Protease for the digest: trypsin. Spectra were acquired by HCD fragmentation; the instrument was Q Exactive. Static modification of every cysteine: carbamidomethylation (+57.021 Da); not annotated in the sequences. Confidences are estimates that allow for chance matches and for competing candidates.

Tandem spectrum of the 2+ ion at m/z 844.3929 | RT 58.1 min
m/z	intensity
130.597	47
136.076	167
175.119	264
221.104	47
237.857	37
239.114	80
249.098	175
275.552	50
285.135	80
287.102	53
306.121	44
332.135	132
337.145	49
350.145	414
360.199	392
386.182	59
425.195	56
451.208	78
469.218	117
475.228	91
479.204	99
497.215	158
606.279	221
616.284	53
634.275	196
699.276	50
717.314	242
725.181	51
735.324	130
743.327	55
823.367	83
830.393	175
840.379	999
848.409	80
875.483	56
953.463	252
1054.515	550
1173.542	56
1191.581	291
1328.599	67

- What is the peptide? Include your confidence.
  (pyro)-QHTFHTLPMHDANR (prob. 0.99)

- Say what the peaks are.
  175.119 = y1 | 221.104 = a2 | 239.114 = int(HT) | 249.098 = b2 | 285.135 = int(FH) | 332.135 = b3-H2O | 350.145 = b3 | 360.199 = y3 | 386.182 = int(HTF) | 469.218 = a4 | 475.228 = y4 | 479.204 = b4-H2O | 497.215 = b4 | 606.279 = a5 | 634.275 = b5 | 717.314 = b6-H2O | 735.324 = b6 | 743.327 = y6 | 830.393 = b7-H2O | 840.379 = y7 | 848.409 = b7 | 953.463 = y8 | 1054.515 = y9 | 1191.581 = y10 | 1328.599 = b11

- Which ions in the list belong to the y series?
  y1, y3, y4, y6, y7, y8, y9 and y10.

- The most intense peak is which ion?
  The m/z 840.379 peak is y7, meaning the last 7 residues (PMHDANR), charge 1+.

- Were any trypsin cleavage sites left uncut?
  None.

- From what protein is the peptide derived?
  Uncharacterized protein (LtaPh_1015100, A0A640KAA9, Leishmania tarentolae), residues 99 to 112.